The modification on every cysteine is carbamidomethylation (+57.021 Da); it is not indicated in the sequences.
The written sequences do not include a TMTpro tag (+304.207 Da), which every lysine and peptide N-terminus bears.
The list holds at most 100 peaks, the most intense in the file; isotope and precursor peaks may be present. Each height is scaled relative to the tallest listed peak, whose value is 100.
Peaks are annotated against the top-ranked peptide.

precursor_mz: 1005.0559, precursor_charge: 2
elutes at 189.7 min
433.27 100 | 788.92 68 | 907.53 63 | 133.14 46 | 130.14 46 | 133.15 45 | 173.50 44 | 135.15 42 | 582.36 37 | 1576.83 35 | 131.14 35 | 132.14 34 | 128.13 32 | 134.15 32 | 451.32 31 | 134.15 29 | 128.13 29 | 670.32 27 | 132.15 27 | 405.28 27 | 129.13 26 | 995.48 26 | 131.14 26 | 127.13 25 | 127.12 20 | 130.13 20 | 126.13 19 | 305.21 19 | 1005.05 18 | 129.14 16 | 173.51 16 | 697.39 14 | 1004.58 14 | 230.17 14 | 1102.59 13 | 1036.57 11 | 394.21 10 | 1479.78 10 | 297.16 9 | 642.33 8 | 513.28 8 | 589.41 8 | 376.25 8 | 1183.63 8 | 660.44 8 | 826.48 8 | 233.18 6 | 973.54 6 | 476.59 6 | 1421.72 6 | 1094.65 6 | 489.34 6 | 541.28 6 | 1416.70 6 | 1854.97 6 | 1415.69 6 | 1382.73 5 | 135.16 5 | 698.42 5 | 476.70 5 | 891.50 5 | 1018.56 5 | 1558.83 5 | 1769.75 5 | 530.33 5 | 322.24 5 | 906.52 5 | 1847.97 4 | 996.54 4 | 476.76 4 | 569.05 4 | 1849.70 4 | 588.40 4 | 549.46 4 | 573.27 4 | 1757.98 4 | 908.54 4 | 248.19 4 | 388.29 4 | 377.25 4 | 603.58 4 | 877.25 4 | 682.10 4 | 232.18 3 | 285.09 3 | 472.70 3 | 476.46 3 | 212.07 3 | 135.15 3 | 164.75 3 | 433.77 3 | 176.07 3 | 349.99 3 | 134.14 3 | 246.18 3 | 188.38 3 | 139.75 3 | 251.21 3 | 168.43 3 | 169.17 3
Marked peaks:
126.13	reporter ion
127.12	reporter ion
127.13	reporter ion
128.13	reporter ion
128.13	reporter ion
129.13	reporter ion
129.14	reporter ion
130.13	reporter ion
130.14	reporter ion
131.14	reporter ion
131.14	reporter ion
132.14	reporter ion
132.15	reporter ion
133.14	reporter ion
133.15	reporter ion
134.14	reporter ion
134.15	reporter ion
134.15	reporter ion
135.15	reporter ion
135.15	reporter ion
135.16	reporter ion
297.16	internal PAQ
305.21	intact tag
394.21	internal PPAQ
405.28	a1
433.27	b1
451.32	y1
530.33	b2
541.28	internal PPAQF
573.27	internal PAQFE
582.36	y2
670.32	internal PPAQFE
697.39	y3
698.42	b4
788.92	y11++
826.48	b5
907.53	y5
973.54	b6
996.54	parent-NH3++
1018.56	y6-H2O
1036.57	y6
1102.59	b7
1183.63	y7
1382.73	y9
1479.78	y10
1558.83	y11-H2O
1576.83	y11
Likeliest peptide: QPPAQFEPLDMK, 0.99
Formula: C79[13C]14H147N17[15N]4O25S; Monoisotopic mass: 2008.0949 Da; Error: +1.2 ppm; Share of listed intensity explained: 76%; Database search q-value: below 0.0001; Source protein: DNA replication licensing factor MCM7 (Mcm7, Q61881); Residues: 546-557; Taxon: Mus musculus; Observed mass: 2008.097 Da

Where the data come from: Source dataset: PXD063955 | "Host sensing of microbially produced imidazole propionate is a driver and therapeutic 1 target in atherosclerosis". The sample comes from Mus musculus. Cleavage enzyme: trypsin. Setup: Orbitrap Fusion, HCD.